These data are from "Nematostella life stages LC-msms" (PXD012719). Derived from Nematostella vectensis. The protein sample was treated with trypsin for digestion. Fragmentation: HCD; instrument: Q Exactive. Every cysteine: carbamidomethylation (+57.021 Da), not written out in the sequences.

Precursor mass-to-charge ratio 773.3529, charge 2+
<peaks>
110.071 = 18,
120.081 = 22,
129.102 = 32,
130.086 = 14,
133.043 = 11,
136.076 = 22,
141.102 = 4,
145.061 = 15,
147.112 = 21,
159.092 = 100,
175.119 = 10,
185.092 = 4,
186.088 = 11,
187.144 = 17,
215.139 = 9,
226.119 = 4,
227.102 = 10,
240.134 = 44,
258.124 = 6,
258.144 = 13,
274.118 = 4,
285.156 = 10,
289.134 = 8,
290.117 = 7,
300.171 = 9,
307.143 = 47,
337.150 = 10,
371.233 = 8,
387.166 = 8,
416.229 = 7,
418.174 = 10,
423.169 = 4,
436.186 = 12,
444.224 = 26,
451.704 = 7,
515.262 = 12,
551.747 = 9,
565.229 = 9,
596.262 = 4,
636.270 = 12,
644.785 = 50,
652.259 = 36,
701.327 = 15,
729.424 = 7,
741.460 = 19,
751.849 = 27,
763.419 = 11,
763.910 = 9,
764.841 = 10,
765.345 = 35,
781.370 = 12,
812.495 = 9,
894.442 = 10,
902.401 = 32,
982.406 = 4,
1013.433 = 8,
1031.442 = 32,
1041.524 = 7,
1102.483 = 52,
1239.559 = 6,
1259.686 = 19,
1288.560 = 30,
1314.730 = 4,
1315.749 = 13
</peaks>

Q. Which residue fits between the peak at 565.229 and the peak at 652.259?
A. The gap amounts to 87.030; the matching residue is serine (S) at residue mass 87.032.

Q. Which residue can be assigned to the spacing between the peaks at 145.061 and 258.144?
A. Between the peaks lies a gap of 113.083, matching leucine or isoleucine (L/I), for which the residue mass is 113.084.

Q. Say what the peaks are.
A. {"110.071": "immonium H", "129.102": "y1-H2O", "130.086": "y1-NH3", "133.043": "immonium C(cam)", "145.061": "b1", "147.112": "y1", "159.092": "immonium W", "240.134": "b2-H2O", "258.124": "int. WA", "258.144": "b2", "289.134": "y2-H2O", "290.117": "y2-NH3", "300.171": "int. IW", "307.143": "y2", "387.166": "int. WAE", "416.229": "a3", "418.174": "y3-H2O", "436.186": "y3", "444.224": "b3", "451.704": "y7 2+", "515.262": "b4", "551.747": "y9 2+", "565.229": "y4", "636.270": "y10-NH3 2+", "644.785": "y10 2+", "652.259": "y5", "701.327": "y11 2+", "764.841": "p-NH3 2+", "765.345": "y6", "894.442": "b7", "902.401": "y7", "1013.433": "y8-H2O", "1031.442": "y8", "1102.483": "y9", "1239.559": "b10", "1288.560": "y10"}

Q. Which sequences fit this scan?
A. {"[+43.0058]-TIWAEHLSEECK": "90%"}